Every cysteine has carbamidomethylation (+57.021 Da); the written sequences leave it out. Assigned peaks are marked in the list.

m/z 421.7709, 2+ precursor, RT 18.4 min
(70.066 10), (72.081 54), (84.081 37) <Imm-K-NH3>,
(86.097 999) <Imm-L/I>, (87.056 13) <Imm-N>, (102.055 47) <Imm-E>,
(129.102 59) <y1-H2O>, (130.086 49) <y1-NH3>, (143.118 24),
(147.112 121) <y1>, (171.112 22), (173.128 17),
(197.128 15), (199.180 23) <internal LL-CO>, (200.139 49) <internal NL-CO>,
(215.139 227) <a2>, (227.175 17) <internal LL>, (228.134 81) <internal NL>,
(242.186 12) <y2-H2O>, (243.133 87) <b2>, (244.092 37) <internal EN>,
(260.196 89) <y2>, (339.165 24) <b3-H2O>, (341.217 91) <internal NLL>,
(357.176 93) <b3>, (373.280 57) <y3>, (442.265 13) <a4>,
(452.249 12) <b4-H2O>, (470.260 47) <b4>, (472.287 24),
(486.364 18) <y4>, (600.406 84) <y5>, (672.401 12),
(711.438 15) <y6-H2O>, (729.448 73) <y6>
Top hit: LENLLLK
Confidence: 99%
Modifications: none
Monoisotopic mass: 841.5273 Da
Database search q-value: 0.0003
Organism: Tepidanaerobacter acetatoxydans

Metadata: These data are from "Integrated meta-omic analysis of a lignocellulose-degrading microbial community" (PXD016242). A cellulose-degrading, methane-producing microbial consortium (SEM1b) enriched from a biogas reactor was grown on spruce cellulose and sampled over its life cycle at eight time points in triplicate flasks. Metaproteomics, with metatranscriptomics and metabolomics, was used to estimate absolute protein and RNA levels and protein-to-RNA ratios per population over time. Recorded for this sample: organism: SEM1b microbial consortium (Ruminiclostridium thermocellum, Coprothermobacter proteolyticus, Methanothermobacter thermautotrophicus and others); material: cells from culture; medium: spruce cellulose medium; time: 18 h. Proteolysis: trypsin. Fragmentation was carried out by HCD, with Q Exactive as the instrument.